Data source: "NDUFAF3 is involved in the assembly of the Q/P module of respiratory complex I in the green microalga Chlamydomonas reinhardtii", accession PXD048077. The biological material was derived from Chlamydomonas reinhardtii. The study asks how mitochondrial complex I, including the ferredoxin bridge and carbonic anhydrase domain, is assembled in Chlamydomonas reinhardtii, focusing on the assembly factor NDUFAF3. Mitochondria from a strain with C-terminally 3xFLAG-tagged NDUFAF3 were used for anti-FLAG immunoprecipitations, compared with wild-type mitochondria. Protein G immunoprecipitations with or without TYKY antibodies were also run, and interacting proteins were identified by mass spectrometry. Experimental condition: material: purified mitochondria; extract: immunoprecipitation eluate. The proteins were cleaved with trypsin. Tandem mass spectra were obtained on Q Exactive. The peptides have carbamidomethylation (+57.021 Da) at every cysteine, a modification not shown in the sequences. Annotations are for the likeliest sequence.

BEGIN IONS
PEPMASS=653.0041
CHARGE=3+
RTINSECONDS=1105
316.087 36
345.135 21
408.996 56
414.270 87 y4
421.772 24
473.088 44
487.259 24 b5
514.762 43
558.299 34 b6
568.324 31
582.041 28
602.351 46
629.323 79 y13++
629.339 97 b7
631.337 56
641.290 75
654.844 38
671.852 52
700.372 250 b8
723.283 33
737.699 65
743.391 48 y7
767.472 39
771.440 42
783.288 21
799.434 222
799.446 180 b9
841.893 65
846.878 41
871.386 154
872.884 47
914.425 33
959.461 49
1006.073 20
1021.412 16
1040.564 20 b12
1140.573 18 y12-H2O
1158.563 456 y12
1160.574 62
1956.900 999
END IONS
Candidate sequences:
#1 RATSAAAAVPSGSSDDVPVAK | 0.90
Chemical formula: C81H137N25O31
Precursor error: -0.4 ppm
Share of listed intensity explained: 34%
Bonds covered: 8 of 20
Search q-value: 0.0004
Protein: Uncharacterized protein (CHLRE_12g515700v5, A0A2K3D3S9)
Organism: Chlamydomonas reinhardtii